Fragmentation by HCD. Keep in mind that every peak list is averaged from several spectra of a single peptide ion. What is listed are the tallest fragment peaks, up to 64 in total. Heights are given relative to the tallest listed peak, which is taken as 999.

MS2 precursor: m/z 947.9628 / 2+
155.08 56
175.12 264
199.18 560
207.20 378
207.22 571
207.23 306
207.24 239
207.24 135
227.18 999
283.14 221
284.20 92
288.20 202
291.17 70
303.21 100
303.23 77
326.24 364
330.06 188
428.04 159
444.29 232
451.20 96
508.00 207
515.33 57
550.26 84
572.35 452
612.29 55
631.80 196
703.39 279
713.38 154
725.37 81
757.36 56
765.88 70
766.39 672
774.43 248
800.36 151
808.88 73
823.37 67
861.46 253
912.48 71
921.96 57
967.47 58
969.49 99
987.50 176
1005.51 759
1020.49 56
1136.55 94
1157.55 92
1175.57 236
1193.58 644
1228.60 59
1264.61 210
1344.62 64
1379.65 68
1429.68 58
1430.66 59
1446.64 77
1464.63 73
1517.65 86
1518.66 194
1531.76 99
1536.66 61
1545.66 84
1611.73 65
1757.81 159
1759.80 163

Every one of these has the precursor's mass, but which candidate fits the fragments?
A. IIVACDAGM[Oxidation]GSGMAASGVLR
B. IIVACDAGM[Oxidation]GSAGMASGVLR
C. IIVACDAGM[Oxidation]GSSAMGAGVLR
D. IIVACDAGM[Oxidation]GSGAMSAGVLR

IIVACDAGM[Oxidation]GSSAMGAGVLR (C). Match counts for b and y ions: 7 for A, 7 for B, 11 for C and 8 for D.

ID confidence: 99%
Matched peaks:
175.12,y1 +R
288.20,y2 +L
444.29,y4 +GV
515.33,y5 +A
572.35,y6 +G
703.39,y7 +M
774.43,y8 +A
861.46,y9 +S
1005.51,y11 +GS
227.18,b2 +II
326.24,b3 +V
987.50,y11-H2O
631.80,y14-H2O^2+
725.37,b8-H2O
199.18,a2
284.20,int(IVA)